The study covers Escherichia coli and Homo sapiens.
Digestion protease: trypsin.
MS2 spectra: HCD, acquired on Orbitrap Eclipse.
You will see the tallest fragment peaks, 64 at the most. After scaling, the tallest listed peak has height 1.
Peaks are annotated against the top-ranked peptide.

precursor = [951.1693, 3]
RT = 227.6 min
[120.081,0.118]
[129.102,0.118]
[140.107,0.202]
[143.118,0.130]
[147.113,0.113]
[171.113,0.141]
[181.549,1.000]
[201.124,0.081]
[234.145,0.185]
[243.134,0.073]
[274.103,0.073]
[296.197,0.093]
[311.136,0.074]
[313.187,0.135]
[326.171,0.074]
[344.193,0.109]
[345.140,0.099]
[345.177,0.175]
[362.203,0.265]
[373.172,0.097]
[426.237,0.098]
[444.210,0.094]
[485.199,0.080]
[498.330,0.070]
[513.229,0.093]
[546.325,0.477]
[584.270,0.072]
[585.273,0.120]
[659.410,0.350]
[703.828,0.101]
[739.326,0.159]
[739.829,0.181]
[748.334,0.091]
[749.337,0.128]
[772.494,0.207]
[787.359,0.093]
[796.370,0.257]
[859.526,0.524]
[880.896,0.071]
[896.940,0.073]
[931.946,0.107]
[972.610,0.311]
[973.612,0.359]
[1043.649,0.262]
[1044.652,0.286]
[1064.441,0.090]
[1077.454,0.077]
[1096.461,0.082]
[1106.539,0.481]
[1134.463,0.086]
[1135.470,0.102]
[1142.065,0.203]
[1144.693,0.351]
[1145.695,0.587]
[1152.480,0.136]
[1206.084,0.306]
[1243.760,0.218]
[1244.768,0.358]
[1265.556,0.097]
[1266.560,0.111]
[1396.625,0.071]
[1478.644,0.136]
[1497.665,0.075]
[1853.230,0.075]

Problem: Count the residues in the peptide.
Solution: Number of residues: 28.

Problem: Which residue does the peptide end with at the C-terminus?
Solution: Lysine [K].

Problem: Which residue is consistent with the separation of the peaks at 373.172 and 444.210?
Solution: Here the gap is 71.038, a match for alanine (A) with its residue mass of 71.037.

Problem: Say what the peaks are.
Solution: 129.102 [y1-H2O], 143.118 [a2], 147.113 [y1], 171.113 [b2], 234.145 [y2], 274.103 [int. SDA], 344.193 [y3-H2O], 345.140 [int. DASA], 345.177 [y3-NH3], 362.203 [y3], 373.172 [b4], 444.210 [b5], 498.330 [int. SLIK[Propionyl]], 513.229 [b6-H2O], 546.325 [y4], 584.270 [b7-H2O], 659.410 [y5], 772.494 [y6], 859.526 [y7], 972.610 [y8], 973.612 [y8+i], 1043.649 [y9], 1044.652 [y9+i], 1134.463 [b13-H2O], 1135.470 [b13-H2O+i], 1144.693 [y10], 1152.480 [b13], 1243.760 [y11], 1265.556 [b14], 1266.560 [b14+i]

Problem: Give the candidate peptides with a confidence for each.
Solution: AVSDASAGDYGSAIETLVTAISLIK[Propionyl]QSK (prob. 90%)

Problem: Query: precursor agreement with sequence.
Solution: That is an error of -0.1 ppm, since the calculated m/z is 951.1694.